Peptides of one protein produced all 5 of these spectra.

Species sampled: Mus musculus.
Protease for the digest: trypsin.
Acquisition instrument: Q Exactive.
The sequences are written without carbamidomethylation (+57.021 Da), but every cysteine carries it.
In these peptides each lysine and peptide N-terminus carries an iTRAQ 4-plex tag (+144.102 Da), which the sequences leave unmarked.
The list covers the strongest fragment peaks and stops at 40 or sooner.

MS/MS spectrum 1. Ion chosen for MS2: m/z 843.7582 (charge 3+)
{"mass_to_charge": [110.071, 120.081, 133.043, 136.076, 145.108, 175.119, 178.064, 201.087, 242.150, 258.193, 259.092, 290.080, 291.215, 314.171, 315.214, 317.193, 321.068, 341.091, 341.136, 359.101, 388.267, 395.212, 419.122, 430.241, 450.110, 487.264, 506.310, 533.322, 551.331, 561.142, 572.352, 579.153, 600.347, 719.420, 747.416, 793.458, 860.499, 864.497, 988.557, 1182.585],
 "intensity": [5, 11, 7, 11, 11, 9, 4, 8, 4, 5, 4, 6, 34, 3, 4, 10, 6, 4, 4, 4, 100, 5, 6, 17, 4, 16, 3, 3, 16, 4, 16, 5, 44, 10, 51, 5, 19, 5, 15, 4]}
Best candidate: LGDGLFLQCCEEVAELYPK
Assignment confidence: 99%
Labelled peaks:
* 120.081 = immonium F
* 133.043 = immonium C(cam)
* 136.076 = immonium Y
* 145.108 = whole tag
* 201.087 = int(AE)
* 242.150 = int(LQ)
* 258.193 = b1
* 259.092 = int(EE)
* 290.080 = int(CE)
* 291.215 = y1
* 314.171 = int(AEL)
* 315.214 = b2
* 321.068 = int(CC)
* 388.267 = y2
* 419.122 = int(CEE)
* 430.241 = b3
* 450.110 = int(CCE)
* 487.264 = b4
* 533.322 = y3-H2O
* 551.331 = y3
* 572.352 = a5
* 579.153 = int(CCEE)
* 600.347 = b5
* 719.420 = a6
* 747.416 = b6
* 793.458 = y5
* 860.499 = b7
* 864.497 = y6
* 988.557 = b8

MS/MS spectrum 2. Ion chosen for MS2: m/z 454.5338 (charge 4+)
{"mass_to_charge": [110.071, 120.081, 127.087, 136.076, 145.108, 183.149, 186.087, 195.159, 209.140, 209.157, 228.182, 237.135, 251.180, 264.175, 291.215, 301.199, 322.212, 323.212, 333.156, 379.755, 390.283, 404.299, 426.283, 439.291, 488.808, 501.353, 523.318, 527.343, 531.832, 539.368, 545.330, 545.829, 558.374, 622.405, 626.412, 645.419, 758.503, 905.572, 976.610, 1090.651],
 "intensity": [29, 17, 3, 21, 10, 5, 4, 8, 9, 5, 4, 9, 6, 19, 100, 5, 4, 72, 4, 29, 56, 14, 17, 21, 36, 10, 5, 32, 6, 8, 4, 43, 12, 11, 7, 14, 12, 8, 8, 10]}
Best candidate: KLDLFANVVHVK
Assignment confidence: 99%
Labelled peaks:
* 110.071 = immonium H
* 120.081 = immonium F
* 145.108 = whole tag
* 186.087 = int(AN)
* 209.140 = int(VH-CO)
* 209.157 = b1^2
* 237.135 = int(VH)
* 264.175 = y3^2
* 291.215 = y1
* 323.212 = b3^2
* 333.156 = int(FAN)
* 379.755 = b4^2
* 390.283 = y2
* 488.808 = b6^2
* 527.343 = y3
* 545.829 = b7^2
* 626.412 = y4
* 645.419 = b3
* 758.503 = b4
* 905.572 = b5
* 976.610 = b6
* 1090.651 = b7

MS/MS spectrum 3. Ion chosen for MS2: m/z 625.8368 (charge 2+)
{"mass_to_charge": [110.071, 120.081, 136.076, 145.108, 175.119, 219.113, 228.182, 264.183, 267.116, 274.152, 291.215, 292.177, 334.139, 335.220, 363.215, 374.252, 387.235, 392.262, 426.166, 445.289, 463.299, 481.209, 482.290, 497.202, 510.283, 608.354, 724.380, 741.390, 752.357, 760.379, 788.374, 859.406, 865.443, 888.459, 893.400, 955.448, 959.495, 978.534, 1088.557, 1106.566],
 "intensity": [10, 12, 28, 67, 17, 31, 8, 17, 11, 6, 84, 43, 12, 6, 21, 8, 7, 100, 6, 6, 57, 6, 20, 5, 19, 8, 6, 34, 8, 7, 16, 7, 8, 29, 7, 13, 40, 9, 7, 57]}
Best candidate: FAFDYATK
Assignment confidence: 99%
Labelled peaks:
* 120.081 = immonium F
* 136.076 = immonium Y
* 145.108 = whole tag
* 219.113 = int(AF)
* 264.183 = a1
* 291.215 = y1
* 292.177 = b1
* 334.139 = int(AFD)
* 335.220 = a2
* 363.215 = b2
* 374.252 = y2-H2O
* 392.262 = y2
* 426.166 = int(FDY)
* 445.289 = y3-H2O
* 463.299 = y3
* 482.290 = a3
* 497.202 = int(AFDY)
* 510.283 = b3
* 608.354 = y4-H2O
* 741.390 = y5
* 760.379 = a5
* 788.374 = b5
* 859.406 = b6
* 888.459 = y6
* 959.495 = y7

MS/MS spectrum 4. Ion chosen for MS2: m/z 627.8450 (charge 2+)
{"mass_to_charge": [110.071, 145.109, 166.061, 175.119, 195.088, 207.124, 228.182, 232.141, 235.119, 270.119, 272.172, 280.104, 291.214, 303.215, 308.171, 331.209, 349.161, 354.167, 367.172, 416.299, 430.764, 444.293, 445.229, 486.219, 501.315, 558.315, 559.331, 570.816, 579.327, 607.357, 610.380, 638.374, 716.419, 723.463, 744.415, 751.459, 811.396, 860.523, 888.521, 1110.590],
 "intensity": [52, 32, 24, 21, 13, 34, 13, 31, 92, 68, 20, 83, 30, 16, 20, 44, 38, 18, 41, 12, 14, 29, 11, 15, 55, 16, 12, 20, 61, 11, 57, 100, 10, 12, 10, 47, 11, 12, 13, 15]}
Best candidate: SVIGHLHPHGG
Assignment confidence: 99%
Labelled peaks:
* 110.071 = immonium H
* 145.109 = whole tag
* 195.088 = int(GH)
* 207.124 = int(HP-CO)
* 232.141 = b1
* 235.119 = int(HP)
* 270.119 = y3
* 303.215 = a2
* 308.171 = int(IGH)
* 331.209 = b2
* 349.161 = y4-H2O
* 367.172 = y4
* 416.299 = a3
* 444.293 = b3
* 445.229 = int(GHLH)
* 501.315 = b4
* 610.380 = a5
* 638.374 = b5
* 723.463 = a6
* 751.459 = b6
* 811.396 = y8
* 860.523 = a7
* 888.521 = b7

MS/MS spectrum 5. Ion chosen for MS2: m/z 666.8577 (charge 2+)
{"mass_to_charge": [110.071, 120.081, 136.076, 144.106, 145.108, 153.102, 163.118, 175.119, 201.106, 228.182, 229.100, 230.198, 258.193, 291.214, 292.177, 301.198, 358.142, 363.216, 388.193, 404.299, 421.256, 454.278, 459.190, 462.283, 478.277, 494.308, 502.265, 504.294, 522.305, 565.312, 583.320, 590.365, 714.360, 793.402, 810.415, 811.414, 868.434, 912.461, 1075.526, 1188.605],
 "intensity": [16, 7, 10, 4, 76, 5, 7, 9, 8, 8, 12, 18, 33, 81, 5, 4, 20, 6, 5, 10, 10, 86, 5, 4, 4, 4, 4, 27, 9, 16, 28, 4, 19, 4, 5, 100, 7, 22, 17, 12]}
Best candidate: IYTPMEYK
Assignment confidence: 99%
Labelled peaks:
* 136.076 = immonium Y
* 145.108 = whole tag
* 201.106 = int(PM-CO)
* 229.100 = int(PM)
* 230.198 = a1
* 258.193 = b1
* 291.214 = y1
* 358.142 = int(PME)
* 421.256 = b2
* 454.278 = y2
* 459.190 = int(TPME)
* 494.308 = a3
* 504.294 = b3-H2O
* 522.305 = b3
* 565.312 = y3-H2O
* 583.320 = y3
* 714.360 = y4
* 793.402 = y5-H2O
* 811.414 = y5
* 912.461 = y6
* 1075.526 = y7

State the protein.
Isocitrate dehydrogenase [NAD] subunit, mitochondrial (Idh3b, Q91VA7).

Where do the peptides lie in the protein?
IYTPMEYK (114-121), KLDLFANVVHVK (134-145), FAFDYATK (199-206), LGDGLFLQCCEEVAELYPK (223-241), SVIGHLHPHGG (374-384).

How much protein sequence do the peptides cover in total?
Coverage = 58/384 residues = 15%.